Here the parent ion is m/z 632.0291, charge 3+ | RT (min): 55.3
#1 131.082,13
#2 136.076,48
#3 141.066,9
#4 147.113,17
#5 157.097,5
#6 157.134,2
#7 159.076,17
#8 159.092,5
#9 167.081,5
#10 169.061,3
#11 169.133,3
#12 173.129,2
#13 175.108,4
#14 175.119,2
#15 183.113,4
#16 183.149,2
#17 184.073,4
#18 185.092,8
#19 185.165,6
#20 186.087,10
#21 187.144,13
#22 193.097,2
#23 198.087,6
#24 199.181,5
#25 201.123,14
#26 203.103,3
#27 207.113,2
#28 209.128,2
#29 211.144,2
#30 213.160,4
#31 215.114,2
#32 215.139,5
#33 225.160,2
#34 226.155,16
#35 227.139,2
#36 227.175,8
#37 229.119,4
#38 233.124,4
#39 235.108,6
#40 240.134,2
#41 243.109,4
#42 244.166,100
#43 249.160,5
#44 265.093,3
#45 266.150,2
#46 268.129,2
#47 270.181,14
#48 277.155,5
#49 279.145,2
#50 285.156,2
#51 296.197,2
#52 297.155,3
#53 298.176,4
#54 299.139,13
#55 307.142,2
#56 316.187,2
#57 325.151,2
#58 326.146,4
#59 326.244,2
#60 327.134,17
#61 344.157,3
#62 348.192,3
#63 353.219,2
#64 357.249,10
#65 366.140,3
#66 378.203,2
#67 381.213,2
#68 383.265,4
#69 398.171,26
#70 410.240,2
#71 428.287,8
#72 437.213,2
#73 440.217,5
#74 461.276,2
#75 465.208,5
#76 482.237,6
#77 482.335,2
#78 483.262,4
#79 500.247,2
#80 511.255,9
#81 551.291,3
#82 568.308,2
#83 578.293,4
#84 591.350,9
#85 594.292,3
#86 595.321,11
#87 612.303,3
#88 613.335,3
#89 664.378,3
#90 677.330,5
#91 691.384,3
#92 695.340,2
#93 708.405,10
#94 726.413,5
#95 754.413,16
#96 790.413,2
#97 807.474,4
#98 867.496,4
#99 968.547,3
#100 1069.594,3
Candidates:
1) GTGQGVLLVTTLYYAIPK: 0.99
Chemical formula: C89H144N20O25 | Error: +2.3 ppm | Cleavages seen: 14 of 17 | Observed mass: 1893.065 Da
Peaks accounted for:
131.082 a2
136.076 imm(Y)
141.066 b2-H2O
147.113 y1
157.097 internal GV
159.076 b2
173.129 internal VT-CO
175.108 internal TT-CO
183.113 internal VT-H2O
183.149 internal IP-CO
185.092 internal TT-H2O
185.165 internal VL-CO
186.087 internal GQ
187.144 internal TL-CO
198.087 b3-H2O
199.181 internal LL-CO
201.123 internal VT
203.103 internal TT
207.113 internal YA-CO
211.144 internal IP
213.160 internal VL
215.139 internal TL
226.155 y2-H2O
227.139 y2-NH3
227.175 internal LL
235.108 internal YA
243.109 internal GQG
244.166 y2
249.160 internal LY-CO
270.181 internal GVL
277.155 internal LY
285.156 internal QGV
298.176 internal TTL-H2O
316.187 internal TTL
326.146 b4-H2O
326.244 internal VLL
327.134 b4-NH3
344.157 b4
348.192 internal YAI
357.249 y3
378.203 internal TLY
383.265 internal GVLL
398.171 internal YYA
428.287 y4
440.217 internal LYY
482.237 b6-H2O
500.247 b6
511.255 internal LYYA
591.350 y5
595.321 b7-H2O
613.335 b7
708.405 b8-H2O
726.413 b8
754.413 y6
807.474 b9-H2O
867.496 y7
968.547 y8
1069.594 y9

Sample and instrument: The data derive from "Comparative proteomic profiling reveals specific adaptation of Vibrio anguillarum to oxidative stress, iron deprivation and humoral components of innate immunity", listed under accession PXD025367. The sample: organism: Vibrio anguillarum. Digestion protease: trypsin. Instrument: Q Exactive, HCD.